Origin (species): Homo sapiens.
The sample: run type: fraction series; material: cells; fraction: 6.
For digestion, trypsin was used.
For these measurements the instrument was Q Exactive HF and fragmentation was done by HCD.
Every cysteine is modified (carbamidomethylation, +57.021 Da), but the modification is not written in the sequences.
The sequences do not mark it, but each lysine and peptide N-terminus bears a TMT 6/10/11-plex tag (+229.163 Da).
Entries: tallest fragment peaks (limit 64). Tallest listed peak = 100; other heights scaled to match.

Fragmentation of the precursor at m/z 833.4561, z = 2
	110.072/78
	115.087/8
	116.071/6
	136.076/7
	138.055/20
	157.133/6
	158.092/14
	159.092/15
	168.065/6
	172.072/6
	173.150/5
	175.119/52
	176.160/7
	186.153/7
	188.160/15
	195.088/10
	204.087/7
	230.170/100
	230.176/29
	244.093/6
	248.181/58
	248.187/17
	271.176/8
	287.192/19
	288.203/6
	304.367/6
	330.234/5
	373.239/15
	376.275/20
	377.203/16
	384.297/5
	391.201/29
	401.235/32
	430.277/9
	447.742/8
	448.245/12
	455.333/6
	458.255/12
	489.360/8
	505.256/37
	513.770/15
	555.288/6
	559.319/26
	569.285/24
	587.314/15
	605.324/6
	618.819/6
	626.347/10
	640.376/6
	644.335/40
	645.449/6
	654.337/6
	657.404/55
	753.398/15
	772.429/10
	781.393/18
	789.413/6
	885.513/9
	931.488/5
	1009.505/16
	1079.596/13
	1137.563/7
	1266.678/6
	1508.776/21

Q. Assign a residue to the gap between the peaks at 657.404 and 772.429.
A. For a gap of 115.025, the match is aspartate (D), with residue mass 115.027.

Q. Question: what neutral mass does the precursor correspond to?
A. M = (m/z − 1.00728) × 2 = 1664.898 Da.

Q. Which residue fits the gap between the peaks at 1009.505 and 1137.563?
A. They sit 128.058 apart, and that matches glutamine (Q) (residue mass 128.059).

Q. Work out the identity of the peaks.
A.
230.170 → intact tag
110.072 → Imm-H
657.404 → y6
175.119 → y1
644.335 → b4
505.256 → b7²⁺
401.235 → b2
559.319 → a3
569.285 → b8²⁺
287.192 → b1
781.393 → b5
1009.505 → b7
753.398 → a5
159.092 → Imm-W
373.239 → a2
587.314 → b3
158.092 → y1-NH3
1079.596 → y10
195.088 → GH internal
772.429 → y7
885.513 → y8
430.277 → y4
271.176 → y2-NH3
447.742 → b6²⁺
1137.563 → b8
618.819 → b9²⁺
654.337 → b10²⁺
640.376 → y6-NH3
288.203 → y2
244.093 → DQ internal

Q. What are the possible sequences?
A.
1. GNWGHLDQVAALR (99%)

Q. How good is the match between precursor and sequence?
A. A theoretical m/z of 833.4548 puts the error at +1.6 ppm.

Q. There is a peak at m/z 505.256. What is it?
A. You are looking at b7²⁺ at m/z 505.256, which corresponds to the first 7 residues (GNWGHLD), charge 2+.

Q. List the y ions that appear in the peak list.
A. y1, y2, y4, y6, y7, y8 and y10.

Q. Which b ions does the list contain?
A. b1, b2, b3, b4, b5, b6, b7, b8, b9 and b10.